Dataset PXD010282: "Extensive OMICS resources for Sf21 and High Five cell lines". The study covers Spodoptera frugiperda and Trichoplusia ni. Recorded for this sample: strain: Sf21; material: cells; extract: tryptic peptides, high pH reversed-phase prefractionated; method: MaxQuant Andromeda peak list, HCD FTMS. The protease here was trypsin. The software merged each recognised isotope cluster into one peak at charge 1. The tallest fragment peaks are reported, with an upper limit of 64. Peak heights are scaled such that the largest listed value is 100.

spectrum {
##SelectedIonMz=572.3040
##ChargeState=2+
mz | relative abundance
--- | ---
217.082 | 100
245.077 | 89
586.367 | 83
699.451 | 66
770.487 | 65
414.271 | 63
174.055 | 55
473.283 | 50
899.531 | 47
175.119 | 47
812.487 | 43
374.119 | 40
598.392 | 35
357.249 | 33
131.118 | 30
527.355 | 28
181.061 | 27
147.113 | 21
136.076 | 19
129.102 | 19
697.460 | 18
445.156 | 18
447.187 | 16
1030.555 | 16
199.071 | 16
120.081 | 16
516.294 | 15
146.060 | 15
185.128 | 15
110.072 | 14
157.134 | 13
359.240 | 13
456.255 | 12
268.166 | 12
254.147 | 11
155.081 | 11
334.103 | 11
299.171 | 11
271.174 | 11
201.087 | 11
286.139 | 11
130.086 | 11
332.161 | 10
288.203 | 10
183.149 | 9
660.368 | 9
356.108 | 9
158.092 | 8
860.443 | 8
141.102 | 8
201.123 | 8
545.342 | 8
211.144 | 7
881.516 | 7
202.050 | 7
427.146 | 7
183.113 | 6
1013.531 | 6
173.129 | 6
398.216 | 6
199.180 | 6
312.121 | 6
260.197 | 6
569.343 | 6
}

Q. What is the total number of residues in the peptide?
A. 10 residues long.

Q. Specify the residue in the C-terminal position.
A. The residue is arginine (R).

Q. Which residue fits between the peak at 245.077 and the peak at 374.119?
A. The gap is 129.042, which matches glutamine (Q) with deamidation, residue mass 129.043.

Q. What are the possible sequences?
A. DEQ(deam)ALLNALR
Assignment confidence: near certain
Lower-ranked matches: nothing close

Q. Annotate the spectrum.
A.
y1 175.12
y2 288.20
y3 359.24
y4 473.28
y5 586.37
y6 699.45
y7 770.49
y8 899.53
b2 245.08
b3 374.12
b4 445.16
y1-NH3 158.09
y2-NH3 271.17
y4-NH3 456.26
y5-NH3 569.34
b3-H2O 356.11
b4-H2O 427.15
a2 217.08
int. AL-CO 157.13
int. AL 185.13
int. Q(deam)A 201.09
int. LNA 299.17

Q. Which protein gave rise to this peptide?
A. Uncharacterized protein LOC118276642 (LOC118276642, A0A9R0DYB3, Spodoptera frugiperda), residues 650 to 659.

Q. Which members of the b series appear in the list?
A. b2, b3 and b4.